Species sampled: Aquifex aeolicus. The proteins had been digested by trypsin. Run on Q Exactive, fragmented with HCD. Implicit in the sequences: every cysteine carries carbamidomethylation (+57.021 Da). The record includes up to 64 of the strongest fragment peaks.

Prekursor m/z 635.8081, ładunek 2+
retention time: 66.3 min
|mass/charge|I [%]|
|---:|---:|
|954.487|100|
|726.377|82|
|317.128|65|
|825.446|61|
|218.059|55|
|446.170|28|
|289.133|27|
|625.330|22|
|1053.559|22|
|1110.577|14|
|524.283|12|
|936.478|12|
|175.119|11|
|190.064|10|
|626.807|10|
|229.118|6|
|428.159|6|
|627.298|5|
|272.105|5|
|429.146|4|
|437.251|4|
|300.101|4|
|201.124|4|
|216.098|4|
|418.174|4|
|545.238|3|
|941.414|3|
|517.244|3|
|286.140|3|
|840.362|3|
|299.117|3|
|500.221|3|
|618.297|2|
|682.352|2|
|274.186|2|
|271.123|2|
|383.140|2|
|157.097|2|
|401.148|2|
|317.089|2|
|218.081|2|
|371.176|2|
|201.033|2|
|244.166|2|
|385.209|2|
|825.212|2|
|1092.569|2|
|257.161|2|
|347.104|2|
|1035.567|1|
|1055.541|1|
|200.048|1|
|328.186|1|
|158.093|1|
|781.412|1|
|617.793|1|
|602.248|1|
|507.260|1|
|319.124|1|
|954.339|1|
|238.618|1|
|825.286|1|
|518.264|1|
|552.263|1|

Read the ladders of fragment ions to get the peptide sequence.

Since the precursor at m/z 635.8081 has charge 2+, its neutral mass is 1269.602 Da.

y ladder from the C-terminus, baseline water + proton = 19.018:
y1 175.119: +156.101 = R
y2 274.186: +99.067 = V
y3 437.251: +163.065 = Y
y4 524.283: +87.032 = S
y5 625.330: +101.047 = T
y6 726.377: +101.047 = T
y7 825.446: +99.069 = V
y8 954.487: +129.041 = E
y9 1053.559: +99.072 = V
y10 1110.577: +57.018 = G
MH+ minus the last y ion: 160.03 = C(+57.02)

b series read N-terminus first; origin at a proton (1.007):
b2 218.059: +217.052 = perhaps C(+57.02) + G (order unknown)
b3 317.128: +99.069 = V
b4 446.170: +129.042 = E
b5 545.238: +99.068 = V

Record: peptide CGVEVTTSYVR, matched; mass 1269.602 Da, calculated.

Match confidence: 99%
Matched peaks:
157.097,GV internal
158.093,y1-17
175.119,y1
190.064,a2
200.048,b2-18
201.124,VT internal
218.059,b2
229.118,VE internal
257.161,y2-17
274.186,y2
286.140,GVE internal
289.133,a3
299.117,b3-18
317.128,b3
328.186,VEV internal
385.209,GVEV internal
418.174,a4
428.159,b4-18
437.251,y3
446.170,b4
507.260,y4-17
517.244,a5
524.283,y4
545.238,b5
625.330,y5
626.807,precursor-18^2
627.298,precursor-17^2
726.377,y6
825.446,y7
936.478,y8-18
954.487,y8
1053.559,y9
1092.569,y10-18
1110.577,y10